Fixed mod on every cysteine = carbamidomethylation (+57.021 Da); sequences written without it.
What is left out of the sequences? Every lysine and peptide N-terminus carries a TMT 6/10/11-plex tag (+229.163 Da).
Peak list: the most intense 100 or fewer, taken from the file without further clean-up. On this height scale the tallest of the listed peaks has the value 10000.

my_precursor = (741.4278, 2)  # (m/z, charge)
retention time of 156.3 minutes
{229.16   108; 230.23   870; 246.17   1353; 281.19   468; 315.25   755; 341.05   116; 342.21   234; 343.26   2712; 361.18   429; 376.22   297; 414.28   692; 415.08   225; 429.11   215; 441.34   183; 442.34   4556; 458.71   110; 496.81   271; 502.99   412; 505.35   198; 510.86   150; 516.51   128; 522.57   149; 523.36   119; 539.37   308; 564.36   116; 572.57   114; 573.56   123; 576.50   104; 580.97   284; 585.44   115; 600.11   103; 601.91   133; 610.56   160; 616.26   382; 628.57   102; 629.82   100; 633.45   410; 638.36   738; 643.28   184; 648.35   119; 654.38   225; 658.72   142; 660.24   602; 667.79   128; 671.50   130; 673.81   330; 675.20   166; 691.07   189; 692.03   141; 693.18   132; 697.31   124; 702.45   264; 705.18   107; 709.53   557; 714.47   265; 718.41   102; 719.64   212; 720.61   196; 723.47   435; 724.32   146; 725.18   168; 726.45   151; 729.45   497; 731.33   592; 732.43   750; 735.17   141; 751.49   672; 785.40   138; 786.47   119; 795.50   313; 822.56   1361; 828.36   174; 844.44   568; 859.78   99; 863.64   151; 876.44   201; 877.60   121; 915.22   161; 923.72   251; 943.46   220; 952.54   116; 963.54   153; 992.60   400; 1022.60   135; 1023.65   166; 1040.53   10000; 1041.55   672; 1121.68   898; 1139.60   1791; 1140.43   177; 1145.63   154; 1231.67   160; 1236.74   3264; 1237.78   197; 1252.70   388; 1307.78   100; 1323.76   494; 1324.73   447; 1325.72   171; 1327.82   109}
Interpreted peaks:
mz,ion
246.17,y2 +AR
361.18,y3 +D
660.24,y6 +PSD
731.33,y7 +A
844.44,y8 +I
943.46,y9 +V
1040.53,y10 +P
1139.60,y11 +V
343.26,b1 +L
442.34,b2 +V
539.37,b3 +P
638.36,b4 +V
751.49,b5 +I
822.56,b6 +A
1121.68,b9 +PSD
1236.74,b10 +D
315.25,a1
414.28,a2
723.47,a5
732.43,p-H2O(2+)
1041.55,y10 iso1
1140.43,y11 iso1
1237.78,b10 iso1
Candidate: LVPVIAPSDDAR
Conf.: secure, 99%
Alternatives: none
Error: -2.8 ppm | Explained intensity: 68% | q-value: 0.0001 | Species: Rattus norvegicus

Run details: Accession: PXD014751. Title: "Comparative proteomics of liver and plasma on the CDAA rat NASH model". The biological source of the sample is Rattus norvegicus. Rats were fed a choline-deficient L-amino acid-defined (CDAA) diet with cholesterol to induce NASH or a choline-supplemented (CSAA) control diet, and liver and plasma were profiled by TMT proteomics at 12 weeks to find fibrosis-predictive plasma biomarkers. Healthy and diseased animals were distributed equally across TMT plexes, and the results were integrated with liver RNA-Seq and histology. Experimental condition: strain: Han Wistar (RjHan:WI); time: 12 weeks on diet; diet: CDAA and CSAA animals mixed in one TMT plex. Proteolysis: trypsin. Which instrument and fragmentation? Orbitrap Fusion Lumos and CID. MS2 resolution: low (0.5 m/z tolerance).